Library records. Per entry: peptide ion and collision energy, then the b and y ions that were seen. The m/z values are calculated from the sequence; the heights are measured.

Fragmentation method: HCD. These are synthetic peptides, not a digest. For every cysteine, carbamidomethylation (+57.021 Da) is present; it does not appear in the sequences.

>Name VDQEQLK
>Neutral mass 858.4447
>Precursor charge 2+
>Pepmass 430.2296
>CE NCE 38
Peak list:
147.113: 95 [y1]
215.103: 19 [b2]
260.197: 52 [y2]
388.255: 19 [y3]
517.298: 46 [y4]
645.357: 36 [y5]
760.384: 100 [y6]

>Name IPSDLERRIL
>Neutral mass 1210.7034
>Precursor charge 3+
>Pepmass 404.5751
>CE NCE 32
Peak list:
132.102: 1 [y1]
211.144: 1 [b2]
245.186: 1 [y2]
279.198: 6 [y4^2]
343.719: 7 [y5^2]
400.261: 26 [y6^2]
401.287: 2 [y3]
406.219: 1 [b7^2]
413.203: 1 [b4]
457.775: 7 [y7^2]
484.270: 3 [b8^2]
501.291: 48 [y8^2]
540.812: 8 [b9^2]
549.817: 100 [y9^2]
557.388: 3 [y4]
686.431: 1 [y5]
799.515: 1 [y6]
914.542: 1 [y7]
967.532: 1 [b8]
1001.574: 1 [y8]

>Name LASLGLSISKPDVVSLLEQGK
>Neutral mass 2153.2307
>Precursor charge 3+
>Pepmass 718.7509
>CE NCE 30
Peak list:
147.113: 21 [y1]
185.128: 53 [b2]
204.134: 9 [y2]
231.121: 5 [y4^2]
272.160: 45 [b3]
332.193: 15 [y3]
344.205: 9 [y6^2]
385.245: 5 [b4]
442.266: 10 [b5]
461.235: 11 [y4]
555.350: 6 [b6]
574.320: 19 [y5]
592.830: 10 [y11^2]
641.374: 5 [b13^2]
656.877: 10 [y12^2]
700.393: 28 [y13^2]
756.935: 8 [y14^2]
774.436: 27 [y7]
800.451: 54 [y15^2]
856.993: 20 [y16^2]
873.504: 13 [y8]
885.504: 100 [y17^2]
942.046: 14 [y18^2]
985.562: 48 [y19^2]
1021.081: 13 [y20^2]
1184.652: 24 [y11]

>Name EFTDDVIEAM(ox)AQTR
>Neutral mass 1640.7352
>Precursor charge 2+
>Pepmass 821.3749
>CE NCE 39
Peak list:
175.119: 80 [y1]
276.167: 37 [y2]
277.118: 63 [b2]
378.166: 9 [b3]
404.225: 34 [y3]
468.234: 5 [y8^2]
475.262: 78 [y4]
493.193: 11 [b4]
608.220: 16 [b5]
622.298: 28 [y5]
693.335: 68 [y6]
707.288: 6 [b6]
822.377: 100 [y7]
935.461: 95 [y8]
1034.530: 21 [y9]
1149.557: 13 [y10]
1264.584: 11 [y11]
1365.631: 7 [y12]

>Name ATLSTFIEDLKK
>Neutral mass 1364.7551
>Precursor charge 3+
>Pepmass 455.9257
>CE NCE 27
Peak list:
147.113: 17 [y1]
173.092: 49 [b2]
275.208: 9 [y2]
316.684: 5 [y5^2]
373.226: 5 [y6^2]
388.292: 10 [y3]
446.761: 14 [y7^2]
497.284: 41 [y8^2]
503.319: 12 [y4]
540.800: 100 [y9^2]
597.342: 89 [y10^2]
632.361: 49 [y5]
647.866: 24 [y11^2]
745.445: 42 [y6]
892.514: 39 [y7]
993.562: 21 [y8]
1080.594: 27 [y9]

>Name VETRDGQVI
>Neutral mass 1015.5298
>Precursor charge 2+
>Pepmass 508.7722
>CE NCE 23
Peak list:
132.102: 24 [y1]
229.118: 21 [b2]
231.170: 26 [y2]
330.166: 1 [b3]
393.691: 42 [b7^2]
394.717: 1 [y7^2]
443.225: 43 [b8^2]
459.238: 1 [y8^2]
486.267: 5 [b4]
531.277: 1 [y5]
601.294: 2 [b5]
658.315: 3 [b6]
786.374: 100 [b7]
788.426: 33 [y7]
885.442: 54 [b8]
917.469: 8 [y8]

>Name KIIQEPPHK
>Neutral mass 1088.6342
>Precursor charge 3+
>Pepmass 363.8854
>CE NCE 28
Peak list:
147.113: 12 [y1]
239.642: 33 [y4^2]
242.186: 9 [b2]
284.172: 39 [y2]
355.270: 28 [b3]
381.224: 63 [y3]
424.735: 3 [y7^2]
478.277: 100 [y4]
483.329: 16 [b4]
607.320: 8 [y5]
612.372: 11 [b5]
735.378: 7 [y6]

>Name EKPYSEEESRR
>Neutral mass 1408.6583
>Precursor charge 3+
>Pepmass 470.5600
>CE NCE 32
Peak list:
175.119: 2 [y1]
209.630: 1 [y3^2]
258.145: 1 [b2]
274.151: 1 [y4^2]
338.672: 1 [y5^2]
403.194: 1 [y6^2]
418.252: 1 [y3]
446.710: 5 [y7^2]
528.241: 8 [y8^2]
547.295: 1 [y4]
576.768: 100 [y9^2]
676.337: 1 [y5]
892.412: 1 [y7]

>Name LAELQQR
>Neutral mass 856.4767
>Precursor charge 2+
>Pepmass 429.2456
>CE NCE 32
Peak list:
175.119: 14 [y1]
185.128: 39 [b2]
272.664: 1 [y4^2]
303.178: 12 [y2]
314.171: 10 [b3]
337.185: 1 [y5^2]
372.704: 1 [y6^2]
427.255: 1 [b4]
431.236: 24 [y3]
544.320: 49 [y4]
673.363: 100 [y5]
744.400: 71 [y6]

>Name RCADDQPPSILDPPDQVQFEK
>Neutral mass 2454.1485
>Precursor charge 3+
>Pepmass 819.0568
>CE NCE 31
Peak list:
147.113: 9 [y1]
373.648: 8 [b6^2]
388.176: 3 [b3]
422.174: 8 [b7^2]
423.224: 3 [y3]
495.748: 8 [y8^2]
503.203: 5 [b4]
544.275: 64 [y9^2]
551.282: 4 [y4]
618.230: 31 [b5]
650.351: 3 [y5]
746.289: 100 [b6]
778.409: 3 [y6]
855.441: 8 [y15^2]
893.436: 4 [y7]
990.489: 21 [y8]
1027.426: 12 [b9]
1087.542: 80 [y9]
1140.510: 15 [b10]
1202.569: 10 [y10]
1315.653: 3 [y11]
1368.621: 31 [b12]

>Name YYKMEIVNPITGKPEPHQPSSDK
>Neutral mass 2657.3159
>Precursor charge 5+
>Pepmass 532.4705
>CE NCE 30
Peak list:
147.113: 14 [y1]
262.140: 3 [y2]
267.132: 4 [y5^2]
327.134: 5 [b2]
349.172: 2 [y3]
358.160: 4 [b5^2]
374.512: 2 [y10^3]
399.691: 4 [y7^2]
414.702: 6 [b6^2]
436.204: 7 [y4]
448.217: 38 [y8^2]
455.229: 4 [b3]
469.900: 8 [y13^3]
507.595: 6 [y14^3]
512.738: 4 [y9^2]
521.257: 10 [b8^2]
533.257: 100 [y5]
539.946: 72 [y15^3]
561.265: 35 [y10^2]
577.960: 18 [y16^3]
586.269: 5 [b4]
625.312: 9 [y11^2]
653.823: 18 [y12^2]
661.315: 10 [y6]
704.347: 61 [y13^2]
705.360: 22 [b12^2]
715.312: 27 [b5]
760.889: 10 [y14^2]
809.415: 17 [y15^2]
828.396: 32 [b6]
866.437: 3 [y16^2]
895.427: 12 [y8]
927.464: 7 [b7]
1041.507: 4 [b8]
1121.522: 16 [y10]

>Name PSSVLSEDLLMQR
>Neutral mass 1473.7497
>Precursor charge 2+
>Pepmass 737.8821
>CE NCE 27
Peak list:
175.119: 6 [y1]
185.092: 16 [b2]
272.124: 17 [b3]
303.178: 9 [y2]
371.193: 35 [b4]
434.218: 17 [y3]
484.277: 24 [b5]
547.302: 12 [y4]
552.790: 2 [y9^2]
571.309: 5 [b6]
645.840: 1 [y11^2]
660.386: 15 [y5]
700.351: 3 [b7]
775.413: 19 [y6]
815.378: 6 [b8]
904.456: 26 [y7]
928.462: 3 [b9]
991.488: 100 [y8]
1041.546: 4 [b10]
1104.572: 69 [y9]
1172.587: 2 [b11]
1203.640: 12 [y10]
1290.672: 20 [y11]
1300.645: 1 [b12]
1377.704: 13 [y12]

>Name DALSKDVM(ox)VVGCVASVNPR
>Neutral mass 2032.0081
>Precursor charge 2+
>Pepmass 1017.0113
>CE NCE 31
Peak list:
175.119: 7 [y1]
187.071: 7 [b2]
272.172: 21 [y2]
300.155: 24 [b3]
386.215: 21 [y3]
387.187: 16 [b4]
485.283: 4 [y4]
572.315: 22 [y5]
630.309: 41 [b6]
643.352: 28 [y6]
729.378: 28 [b7]
742.421: 7 [y7]
823.921: 5 [y15^2]
867.437: 18 [y16^2]
876.413: 6 [b8]
902.451: 30 [y8]
959.473: 100 [y9]
975.482: 13 [b9]
1058.541: 60 [y10]
1074.550: 5 [b10]
1157.609: 27 [y11]
1304.645: 18 [y12]
1403.713: 5 [y13]
1518.740: 12 [y14]